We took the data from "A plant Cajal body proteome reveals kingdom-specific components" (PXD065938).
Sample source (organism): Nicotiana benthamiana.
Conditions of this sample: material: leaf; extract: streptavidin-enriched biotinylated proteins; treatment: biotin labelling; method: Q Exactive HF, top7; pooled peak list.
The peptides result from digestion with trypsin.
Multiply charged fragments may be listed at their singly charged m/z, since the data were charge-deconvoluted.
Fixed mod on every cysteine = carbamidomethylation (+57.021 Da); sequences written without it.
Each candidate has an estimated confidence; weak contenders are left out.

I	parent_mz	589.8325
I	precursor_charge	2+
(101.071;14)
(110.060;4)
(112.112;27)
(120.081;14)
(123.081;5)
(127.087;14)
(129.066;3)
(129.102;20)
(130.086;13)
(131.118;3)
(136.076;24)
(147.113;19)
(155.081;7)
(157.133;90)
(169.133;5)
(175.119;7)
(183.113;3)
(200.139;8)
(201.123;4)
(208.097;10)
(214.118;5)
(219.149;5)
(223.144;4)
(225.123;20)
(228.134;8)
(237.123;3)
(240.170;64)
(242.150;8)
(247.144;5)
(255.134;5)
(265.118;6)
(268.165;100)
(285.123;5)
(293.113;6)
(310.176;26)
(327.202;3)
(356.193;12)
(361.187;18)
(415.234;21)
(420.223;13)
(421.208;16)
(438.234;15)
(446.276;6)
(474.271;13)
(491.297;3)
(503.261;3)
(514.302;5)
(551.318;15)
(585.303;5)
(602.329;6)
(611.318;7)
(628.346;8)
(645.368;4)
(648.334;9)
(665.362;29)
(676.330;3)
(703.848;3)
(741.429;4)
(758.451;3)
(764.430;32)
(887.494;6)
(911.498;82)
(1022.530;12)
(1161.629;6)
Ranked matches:
- [Delta:H(2)C(2)]-LQFVNLQYK (fairly high)
Modified residues: an acetaldehyde adduct on the N-terminus
Calculated monoisotopic mass: 1177.6495 Da
Intensity explained: 73%
Backbone bonds with an ion: 7 of 8
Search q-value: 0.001
Measured neutral mass: 1177.650 Da
Order not fixed by the main ion series: L1-Q2
Peak annotations:
mz,ion
101.071,immonium Q
112.112,a(1)
120.081,immonium F
129.102,y(1)-H2O
130.086,y(1)-NH3
136.076,immonium Y
147.113,y(1)
200.139,int NL-CO
214.118,int VN
219.149,int FV-CO
228.134,int NL
240.170,a(2)
242.150,int LQ
247.144,int FV
268.165,b(2)
310.176,y(2)
327.202,int VNL
356.193,int NLQ
361.187,int FVN
415.234,b(3)
420.223,y(3)-H2O
421.208,y(3)-NH3
438.234,y(3)
474.271,int FVNL
514.302,b(4)
551.318,y(4)
611.318,b(5)-NH3
628.346,b(5)
648.334,y(5)-NH3
665.362,y(5)
741.429,b(6)
764.430,y(6)
911.498,y(7)
1022.530,y(8)-NH3